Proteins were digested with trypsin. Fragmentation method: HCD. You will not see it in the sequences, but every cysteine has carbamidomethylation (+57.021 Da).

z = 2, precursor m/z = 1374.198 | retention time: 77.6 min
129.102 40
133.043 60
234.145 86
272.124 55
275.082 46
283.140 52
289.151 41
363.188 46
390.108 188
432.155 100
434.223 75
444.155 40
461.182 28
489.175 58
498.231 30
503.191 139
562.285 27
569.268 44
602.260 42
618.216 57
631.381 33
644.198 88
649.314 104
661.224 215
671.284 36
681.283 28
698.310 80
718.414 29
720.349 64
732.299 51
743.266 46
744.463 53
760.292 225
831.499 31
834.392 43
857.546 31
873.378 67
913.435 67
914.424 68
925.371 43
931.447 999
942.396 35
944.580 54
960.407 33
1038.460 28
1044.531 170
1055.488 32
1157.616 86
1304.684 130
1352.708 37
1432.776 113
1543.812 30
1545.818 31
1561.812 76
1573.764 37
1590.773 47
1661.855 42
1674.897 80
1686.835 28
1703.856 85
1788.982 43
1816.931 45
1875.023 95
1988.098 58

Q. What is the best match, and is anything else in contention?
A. (carb)-DICNDVLSLLEKFLIPNASQAESK
Assignment confidence: high, 99%

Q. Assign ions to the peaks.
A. y1-H2O (129.10); imm. C(cam) (133.04); y2 (234.15); b2 (272.12); internal CN (275.08); internal PNA (283.14); y3 (363.19); internal CND (390.11); b3 (432.16); y4 (434.22); internal CNDV (489.18); internal PNASQ (498.23); internal ICND (503.19); y5 (562.29); internal PNASQA (569.27); b5-NH3 (644.20); y6 (649.31); b5 (661.22); y7 (720.35); a6 (732.30); b6-NH3 (743.27); b6 (760.29); y8 (834.39); b7 (873.38); y9-H2O (913.44); y9-NH3 (914.42); y9 (931.45); b8-H2O (942.40); b8 (960.41); y10 (1044.53); b9-H2O (1055.49); y11 (1157.62); y12 (1304.68); y13 (1432.78); y14-H2O (1543.81); y14 (1561.81); b13-NH3 (1573.76); b13 (1590.77); y15 (1674.90); b14-NH3 (1686.84); b14 (1703.86); b15 (1816.93); y17 (1875.02); y18 (1988.10)

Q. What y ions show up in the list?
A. y2, y3, y4, y5, y6, y7, y8, y9, y10, y11, y12, y13, y14, y15, y17 and y18.

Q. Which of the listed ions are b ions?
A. b2, b3, b5, b6, b7, b8, b13, b14 and b15.